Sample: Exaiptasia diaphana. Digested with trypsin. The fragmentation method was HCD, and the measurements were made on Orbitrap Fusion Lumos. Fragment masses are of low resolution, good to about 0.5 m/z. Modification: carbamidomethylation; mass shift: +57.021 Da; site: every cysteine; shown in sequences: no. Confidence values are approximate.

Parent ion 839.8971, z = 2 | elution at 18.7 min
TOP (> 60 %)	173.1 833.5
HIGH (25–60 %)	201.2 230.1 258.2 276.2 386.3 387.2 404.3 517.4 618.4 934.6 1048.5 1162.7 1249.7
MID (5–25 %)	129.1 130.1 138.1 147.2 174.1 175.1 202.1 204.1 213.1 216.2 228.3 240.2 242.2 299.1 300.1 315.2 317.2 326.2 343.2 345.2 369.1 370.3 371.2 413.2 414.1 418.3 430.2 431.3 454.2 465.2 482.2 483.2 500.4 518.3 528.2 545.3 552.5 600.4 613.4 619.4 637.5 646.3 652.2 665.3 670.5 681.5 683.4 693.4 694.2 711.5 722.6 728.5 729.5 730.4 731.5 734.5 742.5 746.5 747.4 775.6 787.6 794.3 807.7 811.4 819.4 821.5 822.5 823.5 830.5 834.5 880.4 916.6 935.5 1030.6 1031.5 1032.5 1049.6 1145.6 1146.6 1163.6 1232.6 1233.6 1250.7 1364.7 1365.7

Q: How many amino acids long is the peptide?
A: Its length is 15 residues.

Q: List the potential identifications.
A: SLNDSNNTSQTLQEK (99%)

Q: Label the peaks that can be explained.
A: 129.1 [y(1)-H2O], 147.2 [y(1)], 173.1 [a(2)], 201.2 [b(2)], 258.2 [y(2)-H2O], 276.2 [y(2)], 315.2 [b(3)], 386.3 [y(3)-H2O], 387.2 [y(3)-NH3], 404.3 [y(3)], 413.2 [b(4)-NH3], 430.2 [b(4)], 431.3 [b(4) M+1], 500.4 [y(4)-NH3 or b(5)-NH3], 517.4 [y(4)], 518.3 [y(4) M+1], 600.4 [y(5)-H2O], 613.4 [b(6)-H2O], 618.4 [y(5)], 619.4 [y(5) M+1], 729.5 [y(6)-NH3], 730.4 [y(6)-NH3 M+1], 746.5 [y(6)], 747.4 [y(6) M+1], 833.5 [y(7)], 834.5 [y(7) M+1], 934.6 [y(8)], 935.5 [y(8) M+1], 1030.6 [y(9)-H2O], 1031.5 [y(9)-NH3], 1032.5 [y(9)-NH3 M+1], 1048.5 [y(9)], 1049.6 [y(9) M+1], 1145.6 [y(10)-NH3 or b(11)-NH3], 1162.7 [y(10)], 1163.6 [y(10) M+1], 1232.6 [y(11)-NH3], 1233.6 [y(11)-NH3 M+1], 1249.7 [y(11)], 1250.7 [y(11) M+1], 1364.7 [y(12)], 1365.7 [y(12) M+1]

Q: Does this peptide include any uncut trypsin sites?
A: It has none.

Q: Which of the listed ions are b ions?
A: b2, b3 and b4.

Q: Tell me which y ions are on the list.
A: y1, y2, y3, y4, y5, y6, y7, y8, y9, y10, y11 and y12.

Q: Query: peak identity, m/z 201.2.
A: m/z 201.2 is labelled b(2), which refers to the first 2 residues (SL), charge 1+.